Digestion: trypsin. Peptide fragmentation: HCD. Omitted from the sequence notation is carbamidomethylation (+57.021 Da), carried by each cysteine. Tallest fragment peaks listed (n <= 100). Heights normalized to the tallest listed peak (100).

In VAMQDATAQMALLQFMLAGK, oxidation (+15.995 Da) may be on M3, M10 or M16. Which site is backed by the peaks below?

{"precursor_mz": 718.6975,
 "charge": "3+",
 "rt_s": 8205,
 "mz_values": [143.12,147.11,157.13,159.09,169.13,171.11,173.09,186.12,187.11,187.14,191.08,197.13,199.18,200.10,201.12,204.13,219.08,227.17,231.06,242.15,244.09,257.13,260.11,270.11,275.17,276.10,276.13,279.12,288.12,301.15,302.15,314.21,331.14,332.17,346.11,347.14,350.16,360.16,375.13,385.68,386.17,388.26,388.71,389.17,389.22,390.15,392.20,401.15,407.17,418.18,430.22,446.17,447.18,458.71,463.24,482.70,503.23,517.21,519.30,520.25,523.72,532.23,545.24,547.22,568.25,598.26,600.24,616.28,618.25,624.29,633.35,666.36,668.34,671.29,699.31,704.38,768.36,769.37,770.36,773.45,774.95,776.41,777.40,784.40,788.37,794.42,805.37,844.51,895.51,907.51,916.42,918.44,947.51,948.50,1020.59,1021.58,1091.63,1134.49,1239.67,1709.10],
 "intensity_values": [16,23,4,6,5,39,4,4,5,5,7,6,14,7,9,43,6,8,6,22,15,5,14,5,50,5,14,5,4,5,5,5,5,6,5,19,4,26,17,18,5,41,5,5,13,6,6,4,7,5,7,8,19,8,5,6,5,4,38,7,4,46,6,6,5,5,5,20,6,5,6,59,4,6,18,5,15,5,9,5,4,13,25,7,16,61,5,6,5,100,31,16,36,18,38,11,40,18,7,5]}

M10 bears the modification, and the peptide is VAMQDATAQM(ox)ALLQFMLAGK. The observation of y6 at 666.36, y7 at 794.42 and y8 at 907.51 is consistent with M10 and inconsistent with M16. The ion evidence from b6 at 616.28, b8 at 788.37 and b9 at 916.42 matches a modified M10 and not a modification on M3.

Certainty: secure
Peak assignments:
m/z 147.11: y1
m/z 204.13: y2
m/z 275.17: y3
m/z 388.26: y4
m/z 519.30: y5
m/z 666.36: y6
m/z 794.42: y7
m/z 907.51: y8
m/z 1020.59: y9
m/z 1091.63: y10
m/z 171.11: b2
m/z 302.15: b3
m/z 430.22: b4
m/z 545.24: b5
m/z 616.28: b6
m/z 788.37: b8
m/z 916.42: b9
m/z 1134.49: b11
m/z 186.12: y2-H2O
m/z 187.11: y2-NH3
m/z 777.40: y7-NH3
m/z 598.26: b6-H2O
m/z 699.31: b7-H2O
m/z 770.36: b8-H2O
m/z 143.12: a2
m/z 173.09: internal AT
m/z 191.08: internal M(ox)A-CO
m/z 199.18: internal LL-CO
m/z 200.10: internal AQ
m/z 219.08: internal M(ox)A
m/z 227.17: internal LL
m/z 242.15: internal LQ
m/z 244.09: internal QD
m/z 260.11: internal MQ
m/z 270.11: internal DAT-H2O
m/z 276.10: internal QM(ox)
m/z 276.13: internal QF
m/z 279.12: internal FM
m/z 288.12: internal DAT
m/z 301.15: internal TAQ
m/z 331.14: internal AMQ
m/z 332.17: internal M(ox)AL
m/z 347.14: internal AQM(ox)
m/z 375.13: internal MQD
m/z 389.22: internal LQF
m/z 392.20: internal FML
m/z 407.17: internal QFM
m/z 418.18: internal AQM(ox)A
m/z 446.17: internal AMQD
m/z 463.24: internal FMLA